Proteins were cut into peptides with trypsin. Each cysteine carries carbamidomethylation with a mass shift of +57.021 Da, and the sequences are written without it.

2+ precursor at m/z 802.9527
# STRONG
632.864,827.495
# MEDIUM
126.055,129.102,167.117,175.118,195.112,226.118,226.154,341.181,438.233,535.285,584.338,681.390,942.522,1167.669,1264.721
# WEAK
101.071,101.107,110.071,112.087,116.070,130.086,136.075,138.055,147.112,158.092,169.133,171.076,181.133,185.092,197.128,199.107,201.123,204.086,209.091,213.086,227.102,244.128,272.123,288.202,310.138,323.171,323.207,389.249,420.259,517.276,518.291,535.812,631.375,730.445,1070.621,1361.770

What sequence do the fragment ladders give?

The precursor appears at m/z 802.9527 with charge 2+; its neutral mass is 1603.891 Da.

In the y series, reading runs from the C-terminus and begins at water plus a proton (19.018):
y1 175.118: +156.100 = R
y2 288.202: +113.084 = L/I
y3 389.249: +101.047 = T
y4 518.291: +129.042 = E
y5 631.375: +113.084 = L/I
y6 730.445: +99.070 = V
y7 827.495: +97.050 = P
y8 942.522: +115.027 = D
y9 1070.621: +128.099 = K
y10 1167.669: +97.048 = P
y11 1264.721: +97.052 = P
y12 1361.770: +97.049 = P
Going from the last y ion to the whole peptide (MH+): 243.13 = tentatively D + K, or R + S, order unknown

b ladder from the N-terminus, baseline proton = 1.007:
b2 244.128: +243.121 = tentatively D + K, or G + W, or R + S, order unknown
b3 341.181: +97.053 = P
b4 438.233: +97.052 = P
b5 535.285: +97.052 = P

From these steps alone: <gap 243.121>PPPKDPVLETLR. Mass does not tell L from I, so L stands for either.

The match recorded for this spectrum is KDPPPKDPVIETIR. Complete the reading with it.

243.121 Da is KD, whose residues add up to 243.122.
Calculated mass 1603.893 Da; observed 1603.891 Da.

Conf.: confident
Fragment matches: 101.107 -> a1 | 112.087 -> Imm-R-17 | 158.092 -> y1-17 | 167.117 -> int. PP-28 | 169.133 -> int. PV-28 | 175.118 -> y1 | 185.092 -> int. DP-28 | 195.112 -> int. PP | 197.128 -> int. PV | 213.086 -> int. DP | 226.118 -> b2-18 | 226.154 -> int. PK | 227.102 -> b2-17 | 244.128 -> b2 | 288.202 -> y2 | 310.138 -> int. DPP | 323.171 -> b3-18 | 323.207 -> int. PPK | 341.181 -> b3 | 389.249 -> y3 | 420.259 -> int. PPPK | 438.233 -> b4 | 517.276 -> b5-18 | 518.291 -> y4 | 535.285 -> b5 | 535.812 -> y9^2+ | 584.338 -> y10^2+ | 631.375 -> y5 | 632.864 -> y11^2+ | 681.390 -> y12^2+ | 730.445 -> y6 | 827.495 -> y7 | 942.522 -> y8 | 1070.621 -> y9 | 1167.669 -> y10 | 1264.721 -> y11 | 1361.770 -> y12